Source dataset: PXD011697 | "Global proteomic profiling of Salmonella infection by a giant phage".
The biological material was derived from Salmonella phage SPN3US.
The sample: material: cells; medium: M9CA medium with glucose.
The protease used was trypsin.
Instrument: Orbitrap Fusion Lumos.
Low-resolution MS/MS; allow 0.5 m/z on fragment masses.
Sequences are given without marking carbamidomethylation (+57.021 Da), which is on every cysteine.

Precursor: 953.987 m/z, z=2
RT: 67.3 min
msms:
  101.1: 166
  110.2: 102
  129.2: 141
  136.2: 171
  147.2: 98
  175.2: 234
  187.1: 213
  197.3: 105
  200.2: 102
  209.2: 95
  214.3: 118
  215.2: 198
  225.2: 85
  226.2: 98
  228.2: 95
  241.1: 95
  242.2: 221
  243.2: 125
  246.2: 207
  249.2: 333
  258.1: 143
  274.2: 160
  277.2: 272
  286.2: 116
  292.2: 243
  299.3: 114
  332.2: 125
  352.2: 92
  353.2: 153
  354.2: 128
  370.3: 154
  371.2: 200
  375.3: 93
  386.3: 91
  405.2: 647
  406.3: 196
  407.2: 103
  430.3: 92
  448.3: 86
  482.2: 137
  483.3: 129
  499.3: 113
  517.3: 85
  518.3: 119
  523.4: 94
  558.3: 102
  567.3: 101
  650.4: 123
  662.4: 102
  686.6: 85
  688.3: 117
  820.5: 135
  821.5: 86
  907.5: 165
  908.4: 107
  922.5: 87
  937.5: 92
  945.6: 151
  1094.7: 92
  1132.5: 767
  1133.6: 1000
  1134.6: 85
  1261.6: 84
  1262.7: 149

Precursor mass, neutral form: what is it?
Mass (neutral) 1905.959 Da, computed as (m/z − 1.00728) × 2.

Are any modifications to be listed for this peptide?
No modification to report.

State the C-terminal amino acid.
R, that is, arginine.

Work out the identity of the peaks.
* 175.2 = y1
* 246.2 = y2
* 375.3 = y3
* 650.4 = y5
* 820.5 = y7
* 907.5 = y8
* 1132.5 = y10
* 1261.6 = y11
* 277.2 = b2
* 405.2 = b3
* 228.2 = y2-H2O
* 249.2 = a2
* 518.3 = b4 or y9++
* 136.2 = immonium Y
* 406.3 = b3 iso1
* 821.5 = y7 iso1
* 908.4 = y8 iso1

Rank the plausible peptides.
  LYQLQEPQSGLQFEAR - 0.99

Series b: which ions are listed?
b2 and b3.

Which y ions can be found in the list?
y1, y2, y3, y5, y7, y8, y10 and y11.